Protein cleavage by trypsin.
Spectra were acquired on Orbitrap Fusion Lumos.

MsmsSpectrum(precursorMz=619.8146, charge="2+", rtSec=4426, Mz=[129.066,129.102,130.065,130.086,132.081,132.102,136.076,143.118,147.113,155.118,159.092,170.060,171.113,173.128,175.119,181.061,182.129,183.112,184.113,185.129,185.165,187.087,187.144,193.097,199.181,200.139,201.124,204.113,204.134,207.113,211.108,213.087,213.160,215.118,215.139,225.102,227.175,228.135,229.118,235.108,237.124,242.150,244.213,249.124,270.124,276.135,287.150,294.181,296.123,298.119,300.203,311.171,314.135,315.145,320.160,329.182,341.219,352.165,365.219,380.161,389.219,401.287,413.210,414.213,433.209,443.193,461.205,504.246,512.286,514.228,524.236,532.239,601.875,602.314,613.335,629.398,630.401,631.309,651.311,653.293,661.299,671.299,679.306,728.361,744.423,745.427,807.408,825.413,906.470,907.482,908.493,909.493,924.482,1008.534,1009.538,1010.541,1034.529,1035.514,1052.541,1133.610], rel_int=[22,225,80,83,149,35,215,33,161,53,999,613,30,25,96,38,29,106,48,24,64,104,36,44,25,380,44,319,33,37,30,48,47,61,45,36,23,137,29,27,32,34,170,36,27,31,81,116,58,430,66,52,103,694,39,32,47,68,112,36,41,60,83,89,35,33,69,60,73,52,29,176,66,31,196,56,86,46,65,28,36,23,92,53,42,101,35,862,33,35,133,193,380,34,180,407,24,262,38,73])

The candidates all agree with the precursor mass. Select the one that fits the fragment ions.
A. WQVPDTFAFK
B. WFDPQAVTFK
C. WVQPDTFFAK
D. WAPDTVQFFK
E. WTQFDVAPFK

(A)
The matched b and y ions number 12 for A, 3 for B, 9 for C, 3 for D and 3 for E.

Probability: 0.99
Annotation: y1 147.11; y2 294.18; y3 365.22; y4 512.29; y5 613.34; y6 728.36; y7 825.41; y7^2 413.21; y8 924.48; y9 1052.54; b2 315.15; b3 414.21; y1-H2O 129.10; y1-NH3 130.09; y7-H2O 807.41; y8-H2O 906.47; y9-H2O 1034.53; y9-NH3 1035.51; b2-NH3 298.12; a2 287.15; PD internal 213.09; TF internal 249.12; PDT-H2O internal 296.12; PDT internal 314.14; TFA internal 320.16; PDTF internal 461.21; PDTFA internal 532.24; PDTFAF internal 679.31; immonium W 159.09
Probable co-eluting peptide: NLTYDLDLLR/2 at m/z 618.34, with y1 175.12; b2 228.14; b3 329.18; y3 401.29; y5 629.40; y6 744.42; y7 907.48; y8 1008.53